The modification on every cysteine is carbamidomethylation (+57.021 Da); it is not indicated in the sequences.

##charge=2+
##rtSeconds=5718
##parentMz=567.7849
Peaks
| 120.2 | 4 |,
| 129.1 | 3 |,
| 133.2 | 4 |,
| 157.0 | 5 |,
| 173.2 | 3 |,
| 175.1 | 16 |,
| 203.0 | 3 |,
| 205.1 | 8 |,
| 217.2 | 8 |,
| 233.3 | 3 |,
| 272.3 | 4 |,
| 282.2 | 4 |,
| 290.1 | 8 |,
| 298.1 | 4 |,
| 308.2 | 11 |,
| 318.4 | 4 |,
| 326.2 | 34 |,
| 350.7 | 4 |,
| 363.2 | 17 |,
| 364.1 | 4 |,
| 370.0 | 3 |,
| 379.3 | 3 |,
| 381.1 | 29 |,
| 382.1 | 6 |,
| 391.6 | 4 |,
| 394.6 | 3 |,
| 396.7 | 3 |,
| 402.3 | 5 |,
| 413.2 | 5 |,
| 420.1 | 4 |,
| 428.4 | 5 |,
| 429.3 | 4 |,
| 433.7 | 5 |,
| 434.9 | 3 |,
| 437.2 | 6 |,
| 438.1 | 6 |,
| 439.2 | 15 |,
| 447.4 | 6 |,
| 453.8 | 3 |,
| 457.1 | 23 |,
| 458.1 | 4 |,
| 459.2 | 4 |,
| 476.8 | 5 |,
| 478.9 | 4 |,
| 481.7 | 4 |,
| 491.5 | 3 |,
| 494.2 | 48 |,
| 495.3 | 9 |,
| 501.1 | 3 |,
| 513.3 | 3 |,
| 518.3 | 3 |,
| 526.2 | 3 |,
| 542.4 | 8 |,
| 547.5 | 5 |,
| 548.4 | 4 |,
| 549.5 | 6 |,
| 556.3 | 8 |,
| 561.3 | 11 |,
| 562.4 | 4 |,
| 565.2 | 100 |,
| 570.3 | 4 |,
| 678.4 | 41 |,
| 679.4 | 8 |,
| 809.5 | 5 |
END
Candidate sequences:
  [-17.0265]-QLTMIAGFDR, probability 0.99
Mods: cyclisation to pyroglutamate on the N-terminus; Precursor mass error: +1.2 ppm; Explained intensity: 59%; Cleavages seen: 7 of 9; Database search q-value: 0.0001; From protein: Aspartate--tRNA(Asp/Asn) ligase (aspS, B7KN33); Location: 203-212
Labelled peaks: Imm-F at 120.2 | y1-H2O at 157.0 | y1 at 175.1 | y2 at 290.1 | a3 at 298.1 | b3-H2O at 308.2 | b3 at 326.2 | y3 at 437.2 | b4-H2O at 439.2 | b4 at 457.1 | b4 isotope at 458.1 | y4 at 494.2 | y4 isotope at 495.3 | a5 at 542.4 | y5 at 565.2 | b5 at 570.3 | y6 at 678.4 | y6 isotope at 679.4

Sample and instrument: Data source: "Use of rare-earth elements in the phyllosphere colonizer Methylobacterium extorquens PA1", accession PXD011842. organism=Methylorubrum extorquens PA1. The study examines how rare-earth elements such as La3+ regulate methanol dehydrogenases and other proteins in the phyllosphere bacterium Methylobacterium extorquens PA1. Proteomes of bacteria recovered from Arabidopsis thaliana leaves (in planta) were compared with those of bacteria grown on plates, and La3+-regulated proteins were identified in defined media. Experimental condition: strain: PA1; material: bacterial cells; setting: in planta (Arabidopsis thaliana phyllosphere). Digest: trypsin. Recorded with HCD fragmentation (instrument: Orbitrap Fusion). The fragment scans are low resolution (about ±0.5 m/z).